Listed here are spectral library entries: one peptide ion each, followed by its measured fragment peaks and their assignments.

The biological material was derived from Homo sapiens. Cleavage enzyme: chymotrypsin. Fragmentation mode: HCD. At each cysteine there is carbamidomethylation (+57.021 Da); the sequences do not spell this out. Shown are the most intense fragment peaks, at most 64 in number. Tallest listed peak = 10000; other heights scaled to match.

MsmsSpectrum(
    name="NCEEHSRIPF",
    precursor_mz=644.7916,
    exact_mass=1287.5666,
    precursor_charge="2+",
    ms2=[
    (132.08, 1794),
    (184.07, 302),
    (188.07, 461),
    (191.12, 266),
    (219.11, 301),
    (230.11, 912),
    (247.09, 594, "a_2"),
    (258.06, 453, "b_2-NH3"),
    (263.14, 10000, "y_2"),
    (275.08, 2927, "b_2"),
    (313.12, 544),
    (376.22, 544, "y_3"),
    (378.71, 556, "y_6++"),
    (387.10, 258, "b_3-NH3"),
    (404.13, 1391, "b_3"),
    (419.12, 271, "int. CEE"),
    (443.23, 260, "y_7++"),
    (448.18, 443, "b_7-H2O++"),
    (448.67, 916, "b_7-NH3++"),
    (457.18, 5226, "b_7++"),
    (491.22, 310),
    (498.75, 428, "y_8-H2O++"),
    (499.73, 1329),
    (505.21, 311, "b_8-NH3++"),
    (507.76, 399, "y_8++"),
    (513.73, 2242, "b_8++"),
    (532.33, 1117, "y_4"),
    (533.17, 757, "b_4"),
    (538.25, 270),
    (547.26, 1213),
    (552.19, 263),
    (562.25, 797, "b_9++"),
    (571.26, 606),
    (571.31, 895),
    (578.77, 356, "y_9-H2O++"),
    (587.77, 2066, "y_9++"),
    (592.76, 1326),
    (605.77, 339),
    (615.27, 348),
    (619.36, 3943, "y_5"),
    (627.28, 697),
    (627.77, 1331),
    (635.79, 1201, "precursor-H2O++"),
    (636.28, 3379, "precursor-NH3++"),
    (636.33, 479),
    (642.23, 525, "a_5"),
    (670.23, 825, "b_5"),
    (756.42, 4351, "y_6"),
    (757.26, 407, "b_6"),
    (861.38, 279),
    (863.38, 262),
    (867.45, 473, "y_7-H2O"),
    (885.46, 3042, "y_7"),
    (896.34, 609, "b_7-NH3"),
    (912.40, 298),
    (913.36, 2388, "b_7"),
    (981.42, 362),
    (992.39, 290),
    (996.49, 436, "y_8-H2O"),
    (998.45, 2099, "a_8"),
    (1009.42, 1110, "b_8-NH3"),
    (1014.50, 3751, "y_8"),
    (1026.45, 4000, "b_8"),
    (1058.61, 483)
]
)
How sure: secure, 99%

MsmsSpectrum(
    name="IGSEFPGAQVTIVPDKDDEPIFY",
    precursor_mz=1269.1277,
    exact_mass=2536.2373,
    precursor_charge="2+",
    ms2=[
    (178.31, 2893),
    (183.15, 1120, "int. PI-CO"),
    (186.08, 939),
    (204.09, 1567),
    (211.14, 1338, "int. PI"),
    (274.09, 1704),
    (292.10, 649),
    (329.15, 1943, "y_2"),
    (341.18, 608, "int. PDK"),
    (354.18, 1871, "int. PGAQ"),
    (358.21, 864, "int. PIF"),
    (387.19, 662, "b_4"),
    (401.24, 1129),
    (407.19, 1577),
    (421.17, 1268, "int. GSEF"),
    (453.25, 2444, "int. PGAQV"),
    (489.24, 584),
    (506.26, 1235, "a_5"),
    (516.25, 991, "b_5-H2O"),
    (534.26, 1100, "b_5"),
    (536.28, 817),
    (539.29, 3545, "y_4"),
    (554.29, 894, "int. PGAQVT"),
    (582.34, 1118),
    (603.30, 1471),
    (649.37, 1337),
    (667.38, 1532),
    (690.33, 988),
    (700.28, 2773, "int. PDKDDE"),
    (759.37, 1359, "b_8"),
    (766.45, 3201),
    (794.42, 1422),
    (797.33, 688),
    (799.35, 1205),
    (887.43, 1520, "b_9"),
    (910.42, 4033),
    (968.49, 919, "b_10-H2O"),
    (986.50, 2249, "b_10"),
    (994.48, 829),
    (1002.50, 1935, "y_18++"),
    (1009.49, 1287),
    (1026.48, 668, "y_8"),
    (1057.49, 3557),
    (1069.53, 891, "b_11-H2O"),
    (1076.54, 622),
    (1087.54, 990, "b_11"),
    (1144.62, 743),
    (1156.56, 1235),
    (1182.62, 1159, "b_12-H2O"),
    (1200.63, 1099, "b_12"),
    (1220.55, 646, "y_10-H2O"),
    (1238.56, 10000, "y_10"),
    (1281.69, 875, "b_13-H2O"),
    (1299.70, 1824, "b_13"),
    (1337.63, 4070, "y_11"),
    (1450.71, 925, "y_12"),
    (1465.72, 1049),
    (1551.76, 2430, "y_13"),
    (1650.83, 1090, "y_14"),
    (1675.86, 652),
    (1778.89, 573, "y_15"),
    (1847.95, 697),
    (1934.98, 594),
    (1998.97, 1003, "b_19")
]
)
How sure: secure, 99%